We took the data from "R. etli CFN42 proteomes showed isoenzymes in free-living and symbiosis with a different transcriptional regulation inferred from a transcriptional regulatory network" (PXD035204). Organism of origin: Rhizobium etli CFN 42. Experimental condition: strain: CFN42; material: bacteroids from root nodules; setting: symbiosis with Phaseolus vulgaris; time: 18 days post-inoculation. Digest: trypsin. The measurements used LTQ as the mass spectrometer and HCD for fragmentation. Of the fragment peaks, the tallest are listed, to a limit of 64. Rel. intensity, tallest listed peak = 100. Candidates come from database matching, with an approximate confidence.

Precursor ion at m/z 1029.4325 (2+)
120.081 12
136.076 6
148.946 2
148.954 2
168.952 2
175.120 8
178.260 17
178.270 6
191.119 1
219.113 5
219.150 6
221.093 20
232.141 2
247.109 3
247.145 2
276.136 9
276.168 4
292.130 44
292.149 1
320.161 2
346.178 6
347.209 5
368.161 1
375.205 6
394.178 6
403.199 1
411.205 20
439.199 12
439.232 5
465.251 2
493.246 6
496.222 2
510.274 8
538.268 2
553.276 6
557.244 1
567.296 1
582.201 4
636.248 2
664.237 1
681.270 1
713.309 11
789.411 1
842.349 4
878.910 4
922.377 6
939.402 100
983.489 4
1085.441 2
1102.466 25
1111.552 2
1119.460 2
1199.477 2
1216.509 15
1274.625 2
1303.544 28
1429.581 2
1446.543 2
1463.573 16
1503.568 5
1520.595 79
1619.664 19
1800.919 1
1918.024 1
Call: YGAFVGC[Carbamidomethyl]SNYPEC[Carbamidomethyl]NYTR, secure
Chemical formula: C89H124N24O29S2 | Error: +4.7 ppm | Intensity explained: 84% | Backbone bonds with an ion: 15 of 16 | From protein: DNA topoisomerase 1 (topA, Q2K9P9) | Location: 623-639 | Order taken from the database: Y1-G2
Peak assignments: 120.081 is imm. F, 136.076 is imm. Y, 175.120 is y1, 191.119 is internal AF-28, 219.113 is internal AF, 219.150 is internal FV-28, 221.093 is b2, 247.145 is internal FV, 276.136 is internal GAF, 276.168 is y2, 292.130 is b3, 375.205 is internal GAFV, 411.205 is a4, 439.199 is b4, 439.232 is y3, 510.274 is a5, 538.268 is b5, 553.276 is y4, 664.237 is internal PEC[Carbamidomethyl]NY, 713.309 is y5, 842.349 is b8, 922.377 is y7-17, 939.402 is y7, 1085.441 is y8-17, 1102.466 is y8, 1119.460 is b10, 1199.477 is b11-17, 1216.509 is b11, 1303.544 is y10, 1446.543 is y11-17, 1463.573 is y11, 1503.568 is y12-17, 1520.595 is y12, 1619.664 is y13
Probably co-isolated: FFDTASNYGAGHSEEVLGR, 2+, precursor 1028.97. Ions: 232.141 is y2, 789.411 is y7, 983.489 is y9, 1111.552 is y11, 1274.625 is y12